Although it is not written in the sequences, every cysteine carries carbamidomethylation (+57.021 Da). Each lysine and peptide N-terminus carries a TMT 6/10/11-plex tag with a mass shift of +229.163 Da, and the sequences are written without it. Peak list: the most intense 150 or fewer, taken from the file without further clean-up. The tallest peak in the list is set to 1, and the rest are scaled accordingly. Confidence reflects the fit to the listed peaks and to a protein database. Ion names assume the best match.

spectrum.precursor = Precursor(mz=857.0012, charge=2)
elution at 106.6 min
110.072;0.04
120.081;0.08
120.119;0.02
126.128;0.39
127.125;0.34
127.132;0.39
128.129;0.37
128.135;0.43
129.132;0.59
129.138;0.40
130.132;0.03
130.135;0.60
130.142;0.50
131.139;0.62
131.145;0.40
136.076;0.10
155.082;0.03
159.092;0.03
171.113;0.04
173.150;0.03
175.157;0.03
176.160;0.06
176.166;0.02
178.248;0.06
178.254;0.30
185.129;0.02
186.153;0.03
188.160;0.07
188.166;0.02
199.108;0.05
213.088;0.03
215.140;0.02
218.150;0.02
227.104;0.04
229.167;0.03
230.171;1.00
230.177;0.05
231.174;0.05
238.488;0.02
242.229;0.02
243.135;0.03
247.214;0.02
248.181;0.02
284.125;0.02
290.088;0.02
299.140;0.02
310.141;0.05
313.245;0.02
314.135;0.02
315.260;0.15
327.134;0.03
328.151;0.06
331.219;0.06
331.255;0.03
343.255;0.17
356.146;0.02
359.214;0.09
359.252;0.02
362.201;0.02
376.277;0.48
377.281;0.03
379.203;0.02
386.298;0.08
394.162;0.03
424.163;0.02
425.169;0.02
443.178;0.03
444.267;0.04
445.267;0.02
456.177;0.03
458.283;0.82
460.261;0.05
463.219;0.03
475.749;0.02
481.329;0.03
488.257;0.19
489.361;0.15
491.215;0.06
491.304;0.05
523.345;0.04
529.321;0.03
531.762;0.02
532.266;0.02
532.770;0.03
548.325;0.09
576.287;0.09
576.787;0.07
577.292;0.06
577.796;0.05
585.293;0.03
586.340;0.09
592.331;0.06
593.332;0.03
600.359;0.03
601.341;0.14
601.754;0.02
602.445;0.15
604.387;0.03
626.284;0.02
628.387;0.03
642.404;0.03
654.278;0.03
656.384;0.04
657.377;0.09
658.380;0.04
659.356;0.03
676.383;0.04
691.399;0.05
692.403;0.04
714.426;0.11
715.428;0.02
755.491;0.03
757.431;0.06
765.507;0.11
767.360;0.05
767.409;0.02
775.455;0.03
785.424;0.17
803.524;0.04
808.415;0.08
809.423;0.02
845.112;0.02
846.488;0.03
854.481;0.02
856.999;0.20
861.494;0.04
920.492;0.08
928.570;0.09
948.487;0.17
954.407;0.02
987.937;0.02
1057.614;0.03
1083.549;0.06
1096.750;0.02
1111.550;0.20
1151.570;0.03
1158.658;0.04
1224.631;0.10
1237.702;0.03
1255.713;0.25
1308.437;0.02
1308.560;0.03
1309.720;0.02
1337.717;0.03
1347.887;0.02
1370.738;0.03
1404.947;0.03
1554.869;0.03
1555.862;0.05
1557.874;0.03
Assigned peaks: 376.277 -> y1 +K, 489.361 -> y2 +L, 602.445 -> y3 +L, 765.507 -> y4 +Y, 928.570 -> y5 +Y, 1057.614 -> y6 +E, 1158.658 -> y7 +T, 1255.713 -> y8 +P, 1370.738 -> y9 +D, 343.255 -> b1 +L, 458.283 -> b2 +D, 656.384 -> b4 +PT, 785.424 -> b5 +E, 948.487 -> b6 +Y, 1111.550 -> b7 +Y, 1224.631 -> b8 +L, 1337.717 -> b9 +L, 359.252 -> y1-NH3, 1237.702 -> y8-H2O, 767.409 -> b5-H2O, 315.260 -> a1, 628.387 -> a4, 757.431 -> a5, 920.492 -> a6, 1083.549 -> a7, 1309.720 -> a9, 856.999 -> parent 2+, 171.113 -> internal-PT-CO, 199.108 -> internal-PT, 213.088 -> internal-DP, 299.140 -> internal-YY-CO, 310.141 -> internal-PTE-H2O, 314.135 -> internal-DPT, 327.134 -> internal-YY, 328.151 -> internal-PTE, 394.162 -> internal-TEY, 443.178 -> internal-DPTE, 456.177 -> internal-EYY, 491.215 -> internal-PTEY, 654.278 -> internal-PTEYY, 767.360 -> internal-PTEYYL, 136.076 -> Imm-Y, 230.171 -> cleaved tag, 126.128 -> reporter ion, 127.125 -> reporter ion, 127.132 -> reporter ion, 128.129 -> reporter ion, 128.135 -> reporter ion, 129.132 -> reporter ion, 129.138 -> reporter ion, 130.132 -> reporter ion, 130.135 -> reporter ion, 130.142 -> reporter ion, 131.139 -> reporter ion, 131.145 -> reporter ion, 231.174 -> cleaved tag isotope, 377.281 -> y1 isotope
Best match: LDPTEYYLLK (0.99)
Elemental formula: C76[13C]8H131N13[15N]2O22
Cleavages seen: 9 of 9
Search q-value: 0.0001
Protein: Uncharacterized protein (Dhaf_3125, B8G087)
Organism: Desulfitobacterium hafniense
Order not shown by the fragments: none

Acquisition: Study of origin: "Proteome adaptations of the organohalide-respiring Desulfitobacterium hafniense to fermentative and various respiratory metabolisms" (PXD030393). Organism of origin: Desulfitobacterium hafniense DCB-2. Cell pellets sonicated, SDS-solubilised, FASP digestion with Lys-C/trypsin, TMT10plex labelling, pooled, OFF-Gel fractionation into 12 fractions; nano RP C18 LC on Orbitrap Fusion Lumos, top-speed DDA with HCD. Proteins were cut into peptides with trypsin. Run on Orbitrap Fusion Lumos, fragmented with HCD.